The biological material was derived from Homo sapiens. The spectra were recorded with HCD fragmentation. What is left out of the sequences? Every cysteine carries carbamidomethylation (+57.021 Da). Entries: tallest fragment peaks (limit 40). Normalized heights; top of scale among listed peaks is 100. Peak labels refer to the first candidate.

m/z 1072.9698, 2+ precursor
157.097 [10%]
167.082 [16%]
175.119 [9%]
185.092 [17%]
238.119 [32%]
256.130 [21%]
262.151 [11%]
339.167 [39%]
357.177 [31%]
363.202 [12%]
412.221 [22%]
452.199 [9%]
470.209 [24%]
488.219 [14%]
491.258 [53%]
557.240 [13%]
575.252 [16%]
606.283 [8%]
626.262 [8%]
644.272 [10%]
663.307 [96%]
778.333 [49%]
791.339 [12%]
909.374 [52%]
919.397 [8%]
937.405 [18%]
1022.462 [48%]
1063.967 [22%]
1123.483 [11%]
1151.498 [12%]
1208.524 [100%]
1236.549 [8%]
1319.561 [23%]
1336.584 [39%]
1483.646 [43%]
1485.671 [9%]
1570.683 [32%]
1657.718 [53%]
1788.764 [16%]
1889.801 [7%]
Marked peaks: 157.097 a2; 167.082 b2-H2O; 175.119 y1; 185.092 b2; 238.119 b3-H2O; 256.130 b3; 262.151 y2; 339.167 b4-H2O; 357.177 b4; 363.202 y3; 470.209 b5-H2O; 488.219 b5; 491.258 y4; 557.240 b6-H2O; 575.252 b6; 606.283 y5; 644.272 b7-H2O; 663.307 y6; 778.333 y7; 791.339 b8-H2O; 909.374 y8; 919.397 b9-H2O; 937.405 b9; 1022.462 y9; 1063.967 precursor-H2O²⁺; 1123.483 b11; 1151.498 y10; 1208.524 y11; 1236.549 b12; 1319.561 y12-NH3; 1336.584 y12; 1483.646 y13; 1570.683 y14; 1657.718 y15; 1788.764 y16; 1889.801 y17
Possible sequences:
* PSATMSSFQGELMDGDQTSR	secure
Mods: none; Theoretical neutral mass: 2143.9150 Da; Error: +4.7 ppm; Bonds covered: 18 of 19; Residues the ladder does not order: P1-S2